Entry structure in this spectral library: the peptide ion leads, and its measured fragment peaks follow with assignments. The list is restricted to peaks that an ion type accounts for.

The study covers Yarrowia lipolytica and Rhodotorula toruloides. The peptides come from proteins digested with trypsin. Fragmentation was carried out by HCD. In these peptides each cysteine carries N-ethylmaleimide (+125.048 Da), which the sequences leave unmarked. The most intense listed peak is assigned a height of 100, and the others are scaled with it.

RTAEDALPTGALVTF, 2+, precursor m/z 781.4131
120.0808[8] imm(F)
173.1295[10] int VT-CO
201.1233[16] int VT
267.1345[42] y2
327.1689[17] int PTGA
440.2495[14] int PTGAL
497.7537[45] b10-H2O++
506.7589[24] b10++
539.3216[16] int PTGALV
542.2780[73] b11++
573.2704[8] b5
598.8208[26] b12++
698.8808[17] b14++
729.3881[10] a7
757.3879[100] b7
772.4188[14] p-H2O++
805.4463[18] y8
1083.5471[96] b11
1168.6345[10] a12
1196.6313[65] b12
1267.7115[11] a13
1295.6981[56] b13
Confidence: firm, 99%

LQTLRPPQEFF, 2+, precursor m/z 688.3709
120.0796[44] imm(F)
166.0861[7] y1
187.1417[6] int TL-CO
215.1371[8] int TL
225.1229[11] b2-NH3
242.1482[34] b2
313.1531[17] y2
325.1855[9] b3-H2O
343.1964[7] b3
523.2916[8] b9-H2O++
532.2926[11] b9++
599.2841[6] int PPQEF
605.8301[18] b10++
612.3807[52] b5
622.8248[7] y10-H2O++
764.3593[59] y6
920.4521[15] y7
934.5416[8] b8
1033.5485[15] y8
1063.5824[44] b9
1134.5894[100] y9
1210.6456[10] b10
1245.6356[8] y10-NH3
Confidence: firm, 99%

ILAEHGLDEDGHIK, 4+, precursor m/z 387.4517
110.0704[100] imm(H)
129.1012[29] y1-H2O
130.0853[29] y1-NH3
147.1116[37] y1
157.1324[31] int LA-CO
167.0925[8] int HG-CO
173.0911[20] int AE-CO
185.1287[11] int LA
195.0867[39] int HG
199.1303[9] y3++
199.1794[71] a2
201.0859[15] int AE
227.1748[13] b2
227.6412[18] y4++
245.0748[10] int DE
249.0978[18] int EH-H2O
260.1960[30] y2
267.1077[20] int EH
285.1564[16] y5++
306.1196[13] int EHG-H2O
308.1705[27] int HGL
310.1129[32] int DGH
320.1344[21] int AEH-H2O
324.1287[12] int EHG
338.1460[28] int AEH
340.6706[35] y6-H2O++
374.1828[20] y10+++
395.1649[19] int AEHG
397.2529[9] y3
423.1978[37] int HGLD
440.8773[28] y12+++
454.2765[55] y4
478.5703[13] y13+++
551.7648[16] y10-H2O++
560.7730[84] y10++
569.3043[73] y5
616.2908[24] y11-H2O++
625.2933[12] y11++
651.8119[12] y12-H2O++
660.8120[87] y12++
680.3315[17] y6-H2O
698.3451[36] y6
795.3525[10] y7-H2O
813.3724[48] y7
926.4453[13] y8
965.4661[10] y9-H2O
983.4798[74] y9
Confidence: firm, 99%